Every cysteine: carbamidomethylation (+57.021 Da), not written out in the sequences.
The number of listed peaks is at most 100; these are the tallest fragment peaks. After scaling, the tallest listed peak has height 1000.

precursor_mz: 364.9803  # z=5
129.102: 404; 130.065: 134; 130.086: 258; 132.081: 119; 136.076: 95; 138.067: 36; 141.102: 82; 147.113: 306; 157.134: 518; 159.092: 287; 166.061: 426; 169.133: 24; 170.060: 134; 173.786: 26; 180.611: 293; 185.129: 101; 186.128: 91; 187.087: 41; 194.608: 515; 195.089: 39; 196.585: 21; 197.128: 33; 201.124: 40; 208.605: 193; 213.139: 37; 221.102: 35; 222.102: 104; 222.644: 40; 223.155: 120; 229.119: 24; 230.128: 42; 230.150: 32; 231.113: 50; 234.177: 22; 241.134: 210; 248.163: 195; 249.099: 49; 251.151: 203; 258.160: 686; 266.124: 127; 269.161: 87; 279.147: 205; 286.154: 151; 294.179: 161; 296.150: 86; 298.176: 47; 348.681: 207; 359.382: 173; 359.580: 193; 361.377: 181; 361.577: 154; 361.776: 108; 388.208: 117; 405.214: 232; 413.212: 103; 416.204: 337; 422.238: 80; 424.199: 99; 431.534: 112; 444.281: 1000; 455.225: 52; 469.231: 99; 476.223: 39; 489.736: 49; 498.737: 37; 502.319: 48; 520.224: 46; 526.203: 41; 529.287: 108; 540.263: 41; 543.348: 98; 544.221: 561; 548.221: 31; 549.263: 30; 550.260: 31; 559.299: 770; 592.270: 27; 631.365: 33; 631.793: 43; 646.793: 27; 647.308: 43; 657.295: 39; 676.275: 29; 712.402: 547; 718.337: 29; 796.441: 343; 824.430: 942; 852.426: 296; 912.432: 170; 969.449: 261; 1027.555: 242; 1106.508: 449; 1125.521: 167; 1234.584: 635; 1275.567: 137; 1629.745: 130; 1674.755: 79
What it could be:
1. [+27.9949]-HIHIWHGSEHHQFK | more likely than not
Fragment matches: 147.113 is y1 +K | 294.179 is y2 +F | 422.238 is y3 +Q | 559.299 is y4 +H | 348.681 is y5^2 +H | 912.432 is y7 +SE | 969.449 is y8 +G | 1106.508 is y9 +H | 646.793 is y10^2 +W | 431.534 is y10^3 | 469.231 is y11^3 +I | 166.061 is b1 +[+27.9949]-H | 279.147 is b2 +I | 416.204 is b3 +H | 208.605 is b3^2 | 529.287 is b4 +I | 852.426 is b6 +WH | 455.225 is b7^2 +G | 498.737 is b8^2 +S | 1125.521 is b9 +E | 631.793 is b10^2 +H | 1674.755 is b13 +HQF | 129.102 is y1-H2O | 130.086 is y1-NH3 | 405.214 is y3-NH3 | 476.223 is y8-H2O^2 | 1275.567 is y10-NH3 | 489.736 is b8-H2O^2 | 138.067 is a1 | 251.151 is a2 | 388.208 is a3 | 824.430 is a6 | 361.377 is precursor-H2O^5 | 361.577 is precursor-NH3^5 | 159.092 is imm W | 361.776 is precursor-NH3^5 isotope

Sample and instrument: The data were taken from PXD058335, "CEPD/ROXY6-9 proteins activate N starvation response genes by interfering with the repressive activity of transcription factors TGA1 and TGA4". Species sampled: Arabidopsis thaliana. Experimental condition: strain: Col-0; material: root; treatment: biotin 150 µM, 1 h; extract: streptavidin pull-down of biotinylated proteins. The protease here was trypsin. Spectra from Q Exactive HF. Charge deconvolution was applied to those fragments whose charge was readable.